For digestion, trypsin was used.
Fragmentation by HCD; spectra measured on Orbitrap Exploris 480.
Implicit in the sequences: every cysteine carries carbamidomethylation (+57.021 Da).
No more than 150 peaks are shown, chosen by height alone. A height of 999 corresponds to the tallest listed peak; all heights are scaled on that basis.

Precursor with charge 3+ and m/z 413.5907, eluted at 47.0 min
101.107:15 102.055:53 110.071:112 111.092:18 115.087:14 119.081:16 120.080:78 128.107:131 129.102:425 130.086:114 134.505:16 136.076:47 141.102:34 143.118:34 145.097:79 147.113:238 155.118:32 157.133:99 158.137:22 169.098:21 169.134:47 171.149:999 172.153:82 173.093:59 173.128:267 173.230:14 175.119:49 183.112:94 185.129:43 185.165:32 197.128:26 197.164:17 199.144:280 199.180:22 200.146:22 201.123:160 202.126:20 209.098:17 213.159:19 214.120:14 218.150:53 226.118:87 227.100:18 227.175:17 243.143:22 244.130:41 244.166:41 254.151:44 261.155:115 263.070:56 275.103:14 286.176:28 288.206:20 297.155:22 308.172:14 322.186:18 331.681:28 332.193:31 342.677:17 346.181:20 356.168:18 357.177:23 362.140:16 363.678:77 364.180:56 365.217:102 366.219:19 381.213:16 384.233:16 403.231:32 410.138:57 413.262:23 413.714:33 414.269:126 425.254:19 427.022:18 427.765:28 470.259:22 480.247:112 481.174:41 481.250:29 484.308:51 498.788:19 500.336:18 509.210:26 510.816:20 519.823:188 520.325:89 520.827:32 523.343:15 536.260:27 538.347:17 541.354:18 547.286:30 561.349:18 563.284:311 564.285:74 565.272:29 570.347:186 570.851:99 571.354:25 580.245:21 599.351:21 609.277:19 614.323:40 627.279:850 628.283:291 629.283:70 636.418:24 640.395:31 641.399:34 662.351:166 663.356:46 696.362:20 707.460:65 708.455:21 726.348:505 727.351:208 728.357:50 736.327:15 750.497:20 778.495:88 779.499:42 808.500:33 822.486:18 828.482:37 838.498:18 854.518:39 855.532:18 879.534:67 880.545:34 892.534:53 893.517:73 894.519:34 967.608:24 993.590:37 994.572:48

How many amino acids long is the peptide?
A total of 12 residues.

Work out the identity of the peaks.
147.113 is y1 | 261.155 is y2 | 332.193 is y3 | 403.231 is y4 | 599.351 is y6 | 854.518 is y8 | 427.765 is y8++ | 967.608 is y9 | 519.823 is y10++ | 570.347 is y11++ | 201.123 is b2 | 484.308 is b5 | 129.102 is y1-H2O | 130.086 is y1-NH3 | 243.143 is y2-H2O | 244.130 is y2-NH3 | 561.349 is y11-H2O++ | 183.112 is b2-H2O | 254.151 is b3-H2O | 173.128 is a2 | 244.166 is a3 | 286.176 is int. TAL | 101.107 is K immonium | 202.126 is b2 M+1 | 520.325 is y10++ M+1 | 520.827 is y10++ M+2 | 570.851 is y11++ M+1 | 571.354 is y11++ M+2

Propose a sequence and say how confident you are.
- VTALVRPVAANK - 99%
Looks chimeric with: VVM[Oxidation]DFAK [z=2] - 199.144 is b2 | 218.150 is y2 | 346.181 is b3 | 365.217 is y3 | 480.247 is y4 | 627.279 is y5 | 726.348 is y6